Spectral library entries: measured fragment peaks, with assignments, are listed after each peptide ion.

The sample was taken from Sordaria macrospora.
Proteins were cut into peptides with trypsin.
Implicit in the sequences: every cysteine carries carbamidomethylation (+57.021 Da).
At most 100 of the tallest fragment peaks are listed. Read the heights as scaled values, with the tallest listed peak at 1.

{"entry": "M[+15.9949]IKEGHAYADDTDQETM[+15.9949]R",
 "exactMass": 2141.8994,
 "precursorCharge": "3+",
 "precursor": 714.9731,
 "ions": [[783.374, 1.00, "b7"], [712.340, 0.78, "b6"], [233.132, 0.67, "a2"], [1133.472, 0.48, "y10-CH4SO"], [1062.437, 0.48, "y9-CH4SO"], [755.385, 0.39, "a7"], [616.306, 0.38, "y5-CH4SO"], [680.306, 0.38, "y5"], [1126.438, 0.38, "y9"], [947.404, 0.36, "y8-CH4SO"], [684.351, 0.34, "a6"], [896.373, 0.28, "y7"], [795.330, 0.28, "y6"], [832.377, 0.28, "y7-CH4SO"], [719.378, 0.27, "b7-CH4SO"], [1198.474, 0.27], [1360.516, 0.26, "y11"], [1796.726, 0.25], [693.976, 0.24], [946.442, 0.23, "b8"], [731.331, 0.23, "y6-CH4SO"], [1011.392, 0.22, "y8"], [1197.483, 0.21, "y10"], [1132.508, 0.20, "b10"], [460.230, 0.20], [1297.511, 0.19], [687.966, 0.19], [910.400, 0.18], [523.262, 0.18], [1296.522, 0.18], [169.131, 0.16], [423.199, 0.14, "y3"], [898.361, 0.14], [620.354, 0.13], [552.244, 0.13, "y4"], [261.126, 0.13, "b2"], [175.119, 0.13, "y1"], [392.695, 0.13], [207.112, 0.12, "internal AY-CO"], [624.770, 0.12], [459.727, 0.11], [942.397, 0.11], [648.348, 0.11, "b6-CH4SO"], [1017.480, 0.11, "b9"], [235.107, 0.10, "internal AY"], [197.163, 0.10], [709.302, 0.10, "precursor-NH3³⁺"], [488.244, 0.10, "y4-CH4SO"], [663.276, 0.09, "y5-NH3"], [882.445, 0.08, "b8-CH4SO"], [452.223, 0.06, "internal KEGH"], [682.661, 0.06], [359.204, 0.06, "y3-CH4SO"], [624.275, 0.06, "b11²⁺"], [252.171, 0.06], [757.367, 0.05], [242.186, 0.05, "internal IK"], [642.614, 0.05], [378.698, 0.05], [1179.455, 0.05, "y10-H2O"], [672.638, 0.05], [1368.551, 0.04], [395.166, 0.04, "internal EGHA"], [1044.409, 0.04], [1367.588, 0.04], [732.812, 0.04], [599.276, 0.04], [682.297, 0.04], [1343.491, 0.04, "y11-NH3"], [987.417, 0.04], [687.324, 0.04], [890.355, 0.04], [427.724, 0.04], [2001.021, 0.04], [324.129, 0.04, "internal EGH"], [988.389, 0.03], [433.209, 0.03], [258.155, 0.03, "y2-CH4SO"], [1073.408, 0.03], [837.350, 0.03], [723.804, 0.03, "b13-NH3²⁺"], [217.080, 0.03, "internal DT"], [834.838, 0.03], [594.802, 0.03], [469.160, 0.03], [558.231, 0.03], [266.124, 0.03, "internal GHA"], [343.180, 0.03], [369.684, 0.03], [332.107, 0.03, "internal DDT"], [509.746, 0.03], [567.256, 0.02], [197.129, 0.02, "b2-CH4SO"], [386.574, 0.02], [240.135, 0.02], [442.231, 0.02], [173.950, 0.02], [237.697, 0.02], [189.048, 0.02], [203.104, 0.02]]}
ID confidence: 99%

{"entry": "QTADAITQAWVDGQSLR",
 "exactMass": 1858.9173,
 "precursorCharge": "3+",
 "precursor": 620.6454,
 "ions": [[675.343, 1.00, "y6"], [774.410, 0.85, "y7"], [560.314, 0.74, "y5"], [159.092, 0.72, "immonium W"], [960.490, 0.57, "y8"], [1031.528, 0.30, "y9"], [129.102, 0.20], [487.214, 0.17, "b5"], [173.128, 0.16, "internal SL-CO"], [600.297, 0.16, "b6"], [230.111, 0.15, "b2"], [582.288, 0.14, "b6-H2O"], [882.426, 0.13, "b9-H2O"], [470.188, 0.13, "b5-NH3"], [469.203, 0.11, "b5-H2O"], [399.150, 0.11, "b4-NH3"], [391.234, 0.11], [342.171, 0.11], [900.441, 0.10, "b9"], [259.122, 0.10], [665.329, 0.09], [883.415, 0.09, "b9-NH3"], [175.119, 0.09, "y1"], [212.102, 0.08, "b2-H2O"], [683.337, 0.08, "b7-H2O"], [132.081, 0.08], [811.391, 0.07, "b8-H2O"], [258.159, 0.07], [187.086, 0.07], [981.577, 0.06], [583.275, 0.06, "b6-NH3"], [472.238, 0.06, "y8-NH3²⁺"], [375.235, 0.06, "y3"], [398.164, 0.06, "b4-H2O"], [258.123, 0.05, "internal AW"], [201.123, 0.05, "internal SL"], [301.149, 0.05, "b3"], [572.294, 0.05], [136.076, 0.05], [454.228, 0.05], [796.338, 0.05], [351.176, 0.04], [829.398, 0.04, "b8"], [359.155, 0.04, "internal TADA"], [657.319, 0.04], [406.200, 0.04], [1159.569, 0.04], [797.351, 0.04], [503.290, 0.04, "y4"], [217.133, 0.04], [658.311, 0.04, "y6-NH3"], [1032.518, 0.03], [185.092, 0.03], [555.276, 0.03], [865.393, 0.03], [147.113, 0.03], [416.177, 0.03, "b4"], [339.112, 0.03], [241.133, 0.03], [565.265, 0.03], [288.202, 0.03, "y2"], [245.128, 0.03], [624.295, 0.03], [792.405, 0.03], [396.186, 0.02], [238.118, 0.02], [284.124, 0.02, "b3-NH3"], [263.139, 0.02], [288.120, 0.02, "internal TAD"], [129.063, 0.02], [1142.548, 0.02, "y10-NH3"], [666.303, 0.02], [684.313, 0.02, "b7-NH3"], [519.333, 0.02], [341.146, 0.02], [793.395, 0.02], [266.113, 0.02], [943.463, 0.02, "y8-NH3"], [817.471, 0.02], [213.086, 0.02, "b2-NH3"], [701.340, 0.02, "b7"], [756.404, 0.02, "y7-H2O"], [509.270, 0.02], [884.408, 0.02], [757.382, 0.02, "y7-NH3"], [294.181, 0.02], [414.232, 0.02, "internal AITQ"], [818.510, 0.02], [543.285, 0.02, "y5-NH3"], [299.133, 0.01], [315.177, 0.01], [441.719, 0.01], [185.165, 0.01], [332.159, 0.01], [641.279, 0.01], [878.958, 0.01], [442.195, 0.01], [130.086, 0.01], [200.103, 0.01, "internal QA"], [769.329, 0.01]]}
ID confidence: 99%

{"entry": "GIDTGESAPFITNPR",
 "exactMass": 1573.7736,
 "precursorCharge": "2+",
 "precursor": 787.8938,
 "ions": [[844.467, 1.00, "y7"], [1002.537, 0.29, "y9"], [1189.602, 0.27], [1349.616, 0.27], [915.502, 0.20, "y8"], [143.118, 0.15, "a2"], [487.262, 0.15, "y4"], [1132.584, 0.14], [199.180, 0.14], [1005.486, 0.13], [819.382, 0.13], [1221.563, 0.12], [217.082, 0.11, "internal DT"], [272.171, 0.10, "y2"], [171.113, 0.10, "b2"], [704.355, 0.09], [1106.535, 0.09], [1188.610, 0.08, "y11"], [1405.688, 0.08], [1120.615, 0.08], [1290.647, 0.07], [918.458, 0.07], [286.140, 0.07, "b3"], [227.175, 0.06], [342.175, 0.06], [284.197, 0.06], [386.214, 0.06, "y3"], [600.343, 0.05, "y5"], [175.119, 0.05, "y1"], [387.181, 0.04, "b4"], [1131.564, 0.04, "y10"], [187.071, 0.04, "internal GE"], [256.093, 0.04, "internal DTG-H2O"], [747.409, 0.04, "y6"], [189.087, 0.04, "internal DT-CO"], [288.119, 0.04, "internal TGE"], [136.076, 0.03], [369.181, 0.03, "b4-H2O"], [357.180, 0.03], [591.270, 0.03], [159.077, 0.03, "internal TG"], [274.103, 0.03, "internal DTG"], [242.149, 0.03], [244.092, 0.03], [731.318, 0.03, "b8"], [849.463, 0.03], [385.134, 0.03], [1292.580, 0.02], [345.140, 0.02, "internal GESA"], [543.204, 0.02], [129.102, 0.02], [828.436, 0.02], [713.300, 0.02, "b8-H2O"], [1119.605, 0.02], [462.230, 0.02], [255.144, 0.02, "y2-NH3"], [717.389, 0.02], [642.271, 0.02, "b7-H2O"], [561.214, 0.02], [199.071, 0.02, "internal DT-H2O"], [197.425, 0.02], [333.189, 0.02], [1331.607, 0.02], [423.240, 0.02], [426.202, 0.02, "b5-H2O"], [444.207, 0.02, "b5"], [171.076, 0.01], [618.235, 0.01], [848.444, 0.01], [573.249, 0.01, "b6"], [944.495, 0.01], [527.242, 0.01], [1234.687, 0.01], [819.333, 0.01], [816.442, 0.01], [147.113, 0.01], [1387.633, 0.01, "y13-NH3"], [1462.688, 0.01], [403.146, 0.01, "internal DTGE"], [1171.587, 0.01, "y11-NH3"], [695.294, 0.01], [779.387, 0.01, "precursor-NH3²⁺"], [485.210, 0.01], [770.435, 0.01], [1004.527, 0.01], [245.129, 0.01, "internal PF"], [331.123, 0.01], [1272.616, 0.01, "y12-NH3"], [1147.547, 0.01], [471.209, 0.01], [827.441, 0.01, "y7-NH3"], [325.151, 0.01], [1233.669, 0.01], [216.099, 0.01, "internal TN"], [440.227, 0.01], [375.148, 0.01, "internal TGES"], [777.378, 0.01], [214.118, 0.01], [1190.563, 0.01], [525.189, 0.01]]}
ID confidence: 99%

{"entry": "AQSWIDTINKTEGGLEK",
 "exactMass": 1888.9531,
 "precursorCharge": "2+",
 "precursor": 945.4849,
 "ions": [[1304.668, 1.00, "y12"], [200.103, 0.49, "b2"], [1691.852, 0.47], [975.513, 0.46, "y9"], [1417.755, 0.41, "y13"], [1189.639, 0.39, "y11"], [733.372, 0.37, "y7"], [455.206, 0.36, "b4-H2O"], [287.135, 0.36, "b3"], [274.119, 0.35, "internal SW"], [503.285, 0.30, "y5"], [1088.583, 0.27, "y10"], [846.438, 0.25], [861.458, 0.19, "y8"], [1604.814, 0.18], [183.076, 0.17, "b2-NH3"], [802.918, 0.17], [445.218, 0.15, "a4"], [269.125, 0.15, "b3-H2O"], [147.113, 0.13, "y1"], [473.215, 0.13, "b4"], [276.155, 0.12, "y2"], [258.145, 0.12, "y2-H2O"], [159.092, 0.11, "immonium W"], [246.123, 0.11, "internal SW-CO"], [586.301, 0.10, "b5"], [632.323, 0.10, "y6"], [427.212, 0.09], [700.367, 0.09, "y13-H2O²⁺"], [1287.653, 0.08, "y12-NH3"], [936.981, 0.07, "precursor-NH3²⁺"], [387.203, 0.07, "internal SWI"], [130.086, 0.07, "y1-NH3"], [1388.696, 0.06], [928.457, 0.06], [958.491, 0.06, "y9-NH3"], [428.206, 0.06], [1690.815, 0.06], [785.384, 0.05], [1159.563, 0.05], [898.456, 0.05], [1158.584, 0.05], [701.352, 0.05], [569.276, 0.04, "b5-NH3"], [1288.639, 0.04], [240.135, 0.04], [270.109, 0.04, "b3-NH3"], [916.437, 0.04], [784.369, 0.04, "b7-H2O"], [1030.490, 0.03], [915.461, 0.03, "b8"], [438.177, 0.03], [709.864, 0.03], [446.262, 0.03, "y4"], [1304.344, 0.03], [415.194, 0.03, "internal WID"], [502.232, 0.03, "internal SWID"], [209.992, 0.03], [389.238, 0.03, "y3"], [458.236, 0.03], [330.167, 0.02, "internal IDT"], [166.050, 0.02], [252.099, 0.02], [301.843, 0.02], [256.110, 0.02, "internal SW-H2O"], [412.162, 0.02], [226.952, 0.02], [474.224, 0.01]]}
ID confidence: 99%

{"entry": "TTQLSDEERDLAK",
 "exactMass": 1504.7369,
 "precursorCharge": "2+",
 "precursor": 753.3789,
 "ions": [[1062.501, 1.00, "y9"], [1175.583, 0.74, "y10"], [1359.641, 0.36, "b12"], [147.113, 0.32, "y1"], [130.086, 0.29, "y1-NH3"], [129.102, 0.28, "y1-H2O"], [313.149, 0.27, "b3-H2O"], [860.449, 0.27, "y7"], [185.093, 0.26, "b2-H2O"], [975.466, 0.26, "y8"], [331.162, 0.21, "b3"], [218.150, 0.20, "y2"], [689.396, 0.18], [643.812, 0.17, "y11-NH3²⁺"], [175.108, 0.16, "a2"], [331.234, 0.15, "y3"], [1303.624, 0.13, "y11"], [731.402, 0.11, "y6"], [198.534, 0.11], [203.103, 0.09, "b2"], [1157.562, 0.09, "y10-H2O"], [1286.598, 0.09, "y11-NH3"], [1044.489, 0.08, "y9-H2O"], [1288.597, 0.08, "b11"], [702.852, 0.08, "y12²⁺"], [126.437, 0.07], [1285.642, 0.06, "y11-H2O"], [916.414, 0.06], [602.359, 0.06, "y5"], [129.066, 0.05], [230.114, 0.05, "internal TQ"], [1047.482, 0.05], [1374.134, 0.05], [630.803, 0.05], [1032.083, 0.05], [327.166, 0.04], [444.242, 0.04, "b4"], [211.175, 0.04], [214.156, 0.04]]}
ID confidence: 99%